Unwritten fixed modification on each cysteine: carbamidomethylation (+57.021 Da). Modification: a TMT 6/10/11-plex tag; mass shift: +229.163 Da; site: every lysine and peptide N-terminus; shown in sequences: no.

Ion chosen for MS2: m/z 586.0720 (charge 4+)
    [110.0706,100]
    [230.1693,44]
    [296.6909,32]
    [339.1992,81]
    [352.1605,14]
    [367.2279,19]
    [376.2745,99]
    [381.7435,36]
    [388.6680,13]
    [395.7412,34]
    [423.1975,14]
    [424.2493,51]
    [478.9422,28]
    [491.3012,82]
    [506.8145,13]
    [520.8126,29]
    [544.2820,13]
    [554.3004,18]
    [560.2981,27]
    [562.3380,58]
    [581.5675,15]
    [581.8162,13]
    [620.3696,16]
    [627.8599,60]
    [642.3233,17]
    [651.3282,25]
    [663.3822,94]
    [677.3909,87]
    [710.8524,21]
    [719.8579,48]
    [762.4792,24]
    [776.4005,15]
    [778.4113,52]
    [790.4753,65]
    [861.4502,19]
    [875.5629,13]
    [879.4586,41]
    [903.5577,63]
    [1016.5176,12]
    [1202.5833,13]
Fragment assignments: {"376.2745": "y1 +K", "491.3012": "y2 +D", "562.3380": "y3 +A", "663.3822": "y4 +T", "778.4113": "y5 +D", "879.4586": "y6 +T", "1016.5176": "y7 +H", "544.2820": "y8^2+ +A", "1202.5833": "y9 +D", "651.3282": "y10^2+ +V", "719.8579": "y11^2+ +H", "776.4005": "y12^2+ +L", "861.4502": "y14^2+ +GL", "367.2279": "b1 +H", "424.2493": "b2 +G", "620.3696": "b4 +PV", "677.3909": "b5 +G", "339.1992": "b5^2+", "790.4753": "b6 +L", "395.7412": "b6^2+", "903.5577": "b7 +L", "520.8126": "b8^2+ +H", "627.8599": "b10^2+ +VD", "560.2981": "b14^3+", "642.3233": "y10-H2O^2+", "710.8524": "y11-H2O^2+", "762.4792": "a6", "875.5629": "a7", "581.5675": "precursor-H2O^4+", "581.8162": "precursor-NH3^4+", "352.1605": "internal HVD", "423.1975": "internal HVDA", "110.0706": "imm(H)", "230.1693": "tag ion"}
Peptide matches:
1) HGPVGLLHVDAHTDTADK: 0.99
Mods: only the fixed ones
Formula: C97[13C]8H167N27[15N]2O31
Error: -0.1 ppm
Matched intensity: 91%
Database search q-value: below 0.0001
Protein: Agmatinase (AGMAT, A0ABI7ZF12)
Position in protein: 176-193
Neutral mass: 2340.259 Da
Order taken from the database: P3-V4

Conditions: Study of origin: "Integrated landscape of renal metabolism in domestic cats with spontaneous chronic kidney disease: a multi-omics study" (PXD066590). The biological material was derived from Felis catus. The sample: material: kidney cortex. The peptides come from proteins digested with trypsin. Tandem mass spectra were obtained on Orbitrap Fusion Lumos.